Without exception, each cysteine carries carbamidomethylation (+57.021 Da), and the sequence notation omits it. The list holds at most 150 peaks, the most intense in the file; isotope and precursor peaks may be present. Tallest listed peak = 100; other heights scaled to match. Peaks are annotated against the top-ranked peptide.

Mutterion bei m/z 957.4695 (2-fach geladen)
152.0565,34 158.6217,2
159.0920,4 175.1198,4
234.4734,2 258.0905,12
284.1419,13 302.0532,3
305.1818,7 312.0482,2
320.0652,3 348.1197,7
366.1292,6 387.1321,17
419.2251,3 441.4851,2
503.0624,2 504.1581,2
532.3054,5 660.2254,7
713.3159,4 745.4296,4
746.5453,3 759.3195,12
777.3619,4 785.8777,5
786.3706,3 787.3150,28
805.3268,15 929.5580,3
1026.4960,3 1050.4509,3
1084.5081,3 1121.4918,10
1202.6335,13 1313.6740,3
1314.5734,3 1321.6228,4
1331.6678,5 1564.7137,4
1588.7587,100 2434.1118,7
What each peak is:
* 305.1818 = y3
* 387.1321 = internal PCE
* 419.2251 = y4
* 532.3054 = y5
* 660.2254 = internal PCEGTD
* 745.4296 = y7
* 785.8777 = y15-H2O++
* 929.5580 = y9
* 1202.6335 = y12
* 1313.6740 = y13-H2O
* 1331.6678 = y13
* 1588.7587 = y15
Putative peptide: [Gln->pyro-Glu]-QTIPCEGTDLANVLNSAK (90%)
Modifications: cyclisation to pyroglutamate on the N-terminus | Bond coverage: 8 of 17 | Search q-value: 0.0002 | Source protein: Guanyl-specific ribonuclease pgl-3 (pgl-3, G5EBV6) | Protein positions: 486-503 | Species: Caenorhabditis elegans | Precursor neutral mass: 1912.924 Da | Order not shown by the fragments: Q1-I3, P4-C5, G7-D9, L10-A11, N12-V13, S16-K18

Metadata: The biological source of the sample is Caenorhabditis elegans. Recorded for this sample: material: whole worm lysate, RNA bait pulldown; time: gravid adult; medium: NGM plates with E. coli HB101. The peptides come from proteins digested with trypsin. Instrument of acquisition: Q Exactive. Fragment peaks have been charge-reduced to 1+ wherever their charge could be determined.